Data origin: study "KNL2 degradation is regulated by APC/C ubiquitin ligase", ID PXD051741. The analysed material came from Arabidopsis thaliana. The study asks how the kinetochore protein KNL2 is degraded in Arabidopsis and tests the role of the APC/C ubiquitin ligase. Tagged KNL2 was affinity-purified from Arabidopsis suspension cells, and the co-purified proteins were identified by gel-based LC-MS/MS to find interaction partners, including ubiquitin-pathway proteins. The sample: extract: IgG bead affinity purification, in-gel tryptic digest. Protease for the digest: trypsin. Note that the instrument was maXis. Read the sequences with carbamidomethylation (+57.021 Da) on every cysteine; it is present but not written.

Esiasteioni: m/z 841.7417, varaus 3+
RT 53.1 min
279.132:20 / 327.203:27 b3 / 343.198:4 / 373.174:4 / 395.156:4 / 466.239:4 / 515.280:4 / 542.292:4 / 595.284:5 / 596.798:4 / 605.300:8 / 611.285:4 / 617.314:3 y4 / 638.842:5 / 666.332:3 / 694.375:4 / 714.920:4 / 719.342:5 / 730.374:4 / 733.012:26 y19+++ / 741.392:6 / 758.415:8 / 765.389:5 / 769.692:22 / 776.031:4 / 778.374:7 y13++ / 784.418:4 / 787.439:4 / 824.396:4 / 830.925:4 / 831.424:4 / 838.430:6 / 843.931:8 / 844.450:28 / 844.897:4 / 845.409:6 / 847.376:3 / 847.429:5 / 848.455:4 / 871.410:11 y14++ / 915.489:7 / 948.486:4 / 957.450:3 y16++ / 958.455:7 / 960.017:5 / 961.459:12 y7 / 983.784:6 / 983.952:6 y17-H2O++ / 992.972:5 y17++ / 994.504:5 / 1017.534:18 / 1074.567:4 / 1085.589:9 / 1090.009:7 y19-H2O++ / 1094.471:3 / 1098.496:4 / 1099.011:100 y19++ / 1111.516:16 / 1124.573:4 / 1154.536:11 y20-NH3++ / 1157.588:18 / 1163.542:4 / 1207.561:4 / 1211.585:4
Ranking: {"VVQPN(deam)ATAWSEAGHISAWQQWR": 0.90}
Modifications: deamidation on N5
Elemental formula: C114H163N33O33
Calculated mass: 2522.2091 Da
Bonds covered: 7 of 21
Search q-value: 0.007
Observed mass: 2522.203 Da
Order taken from the database: V1-Q3, P4-N5, T7-A8, S10-I15, S16-W18, Q19-R22